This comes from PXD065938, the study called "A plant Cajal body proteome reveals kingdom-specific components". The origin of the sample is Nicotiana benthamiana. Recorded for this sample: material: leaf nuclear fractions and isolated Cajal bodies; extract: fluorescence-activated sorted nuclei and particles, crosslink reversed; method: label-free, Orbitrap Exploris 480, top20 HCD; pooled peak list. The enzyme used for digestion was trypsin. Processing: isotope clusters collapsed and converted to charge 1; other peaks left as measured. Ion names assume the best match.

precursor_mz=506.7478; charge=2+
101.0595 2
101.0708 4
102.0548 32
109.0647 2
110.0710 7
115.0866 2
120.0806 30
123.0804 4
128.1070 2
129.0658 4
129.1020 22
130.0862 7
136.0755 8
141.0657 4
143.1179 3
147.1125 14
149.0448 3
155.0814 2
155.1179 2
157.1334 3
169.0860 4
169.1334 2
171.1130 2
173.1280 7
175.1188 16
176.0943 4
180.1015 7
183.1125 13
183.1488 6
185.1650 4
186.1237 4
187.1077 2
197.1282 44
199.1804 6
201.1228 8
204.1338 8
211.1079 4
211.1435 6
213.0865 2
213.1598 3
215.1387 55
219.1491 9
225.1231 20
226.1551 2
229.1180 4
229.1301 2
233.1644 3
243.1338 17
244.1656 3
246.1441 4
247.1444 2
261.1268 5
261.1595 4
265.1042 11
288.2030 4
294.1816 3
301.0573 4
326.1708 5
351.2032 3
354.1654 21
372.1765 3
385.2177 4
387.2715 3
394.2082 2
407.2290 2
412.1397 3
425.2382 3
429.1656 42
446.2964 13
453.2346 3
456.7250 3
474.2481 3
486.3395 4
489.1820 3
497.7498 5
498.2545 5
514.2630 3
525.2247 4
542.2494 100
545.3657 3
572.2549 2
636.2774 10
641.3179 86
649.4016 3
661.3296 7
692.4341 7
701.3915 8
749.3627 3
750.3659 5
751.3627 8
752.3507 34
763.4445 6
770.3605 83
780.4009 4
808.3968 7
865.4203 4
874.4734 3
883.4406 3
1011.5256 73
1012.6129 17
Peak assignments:
y1	175.1188
y4	641.3179
y5	770.3605
y6	883.4406
b2	243.1338
b3	372.1765
y5-H2O	752.3507
b2-H2O	225.1231
b3-H2O	354.1654
a1	102.0548
a2	215.1387
Y immonium	136.0755
Candidate sequences:
1. EIERYM(+15.99)R (confidence 0.80)